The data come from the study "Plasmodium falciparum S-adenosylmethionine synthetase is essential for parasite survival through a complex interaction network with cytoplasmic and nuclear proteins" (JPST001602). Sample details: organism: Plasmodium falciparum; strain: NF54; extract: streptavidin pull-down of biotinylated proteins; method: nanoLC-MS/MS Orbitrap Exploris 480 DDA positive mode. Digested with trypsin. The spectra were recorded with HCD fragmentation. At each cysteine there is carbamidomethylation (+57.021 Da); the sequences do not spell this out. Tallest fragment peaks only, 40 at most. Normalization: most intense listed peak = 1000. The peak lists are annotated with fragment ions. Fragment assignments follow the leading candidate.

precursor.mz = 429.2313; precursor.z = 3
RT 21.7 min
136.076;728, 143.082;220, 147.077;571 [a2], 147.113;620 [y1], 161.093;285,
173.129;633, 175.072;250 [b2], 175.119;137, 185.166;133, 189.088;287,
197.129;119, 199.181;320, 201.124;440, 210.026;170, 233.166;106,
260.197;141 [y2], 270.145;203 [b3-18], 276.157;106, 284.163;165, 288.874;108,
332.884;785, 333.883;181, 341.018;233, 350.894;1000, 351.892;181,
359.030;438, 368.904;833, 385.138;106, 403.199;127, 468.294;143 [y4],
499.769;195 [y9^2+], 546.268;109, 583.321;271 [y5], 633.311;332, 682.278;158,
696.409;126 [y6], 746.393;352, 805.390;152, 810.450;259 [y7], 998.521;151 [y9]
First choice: SSLSTNIDHAIK (secure, 99%)
Mods: none
Precursor mass error: +3.6 ppm
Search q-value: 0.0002
Measured neutral mass: 1284.672 Da